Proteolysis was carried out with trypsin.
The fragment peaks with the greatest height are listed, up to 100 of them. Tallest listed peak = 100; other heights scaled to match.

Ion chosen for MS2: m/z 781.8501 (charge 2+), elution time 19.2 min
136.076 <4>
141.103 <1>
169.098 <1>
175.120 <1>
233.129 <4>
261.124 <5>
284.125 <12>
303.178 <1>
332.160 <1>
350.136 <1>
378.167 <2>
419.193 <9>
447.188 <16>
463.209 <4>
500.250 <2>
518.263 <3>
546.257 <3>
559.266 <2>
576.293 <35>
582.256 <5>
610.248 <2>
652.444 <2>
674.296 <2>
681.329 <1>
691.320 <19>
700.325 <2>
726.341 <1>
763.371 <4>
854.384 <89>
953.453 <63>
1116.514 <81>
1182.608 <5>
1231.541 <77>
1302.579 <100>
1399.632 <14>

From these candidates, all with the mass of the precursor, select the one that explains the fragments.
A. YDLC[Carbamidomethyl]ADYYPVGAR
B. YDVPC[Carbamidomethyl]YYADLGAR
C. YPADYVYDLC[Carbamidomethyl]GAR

C
Number of matched b and y ions: 4 for A, 5 for B and 16 for C.

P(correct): 99%
Fragment matches: 1302.579: y11+, 854.384: y7+, 1116.514: y9+, 1231.541: y10+, 953.453: y8+, 576.293: y5+, 691.320: y6+, 447.188: b4+, 1399.632: y12+, 284.125: internal-PAD, 419.193: a4+, 582.256: a5+, 261.124: b2+, 233.129: a2+, 136.076: immonium Y, 463.209: y4+, 546.257: internal-PADYV, 674.296: y6-NH3+, 700.325: y12++, 559.266: y5-NH3+, 378.167: internal-DYV, 610.248: b5+, 175.120: y1+, 332.160: b3+, 169.098: internal-PA, 303.178: y3+, 141.103: internal-PA-CO, 350.136: internal-ADY